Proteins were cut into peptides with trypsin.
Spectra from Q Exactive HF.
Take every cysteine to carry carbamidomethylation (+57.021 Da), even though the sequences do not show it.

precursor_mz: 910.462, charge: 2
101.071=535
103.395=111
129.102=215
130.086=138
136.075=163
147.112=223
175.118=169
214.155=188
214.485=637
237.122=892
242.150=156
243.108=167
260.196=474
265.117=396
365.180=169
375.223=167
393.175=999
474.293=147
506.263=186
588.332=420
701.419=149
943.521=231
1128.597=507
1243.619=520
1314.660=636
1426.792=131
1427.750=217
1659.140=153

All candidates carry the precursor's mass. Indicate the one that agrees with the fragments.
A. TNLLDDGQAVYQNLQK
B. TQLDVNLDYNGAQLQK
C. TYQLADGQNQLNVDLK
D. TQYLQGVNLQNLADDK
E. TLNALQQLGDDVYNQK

TYQLADGQNQLNVDLK, choice C.

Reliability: very strong
Marked peaks: b3 = 393.175; a2 = 237.122; y12 = 1314.660; imm. Q = 101.071; y11 = 1243.619; y10 = 1128.597; y2 = 260.196; y5 = 588.332; b2 = 265.117; y8 = 943.521; y1 = 147.112; y13 = 1427.750; y1-H2O = 129.102; int QL-CO = 214.155; b4 = 506.263; a3 = 365.180; y3 = 375.223; int QN = 243.108; imm. Y = 136.075; int QL = 242.150; y6 = 701.419; y4 = 474.293; y1-NH3 = 130.086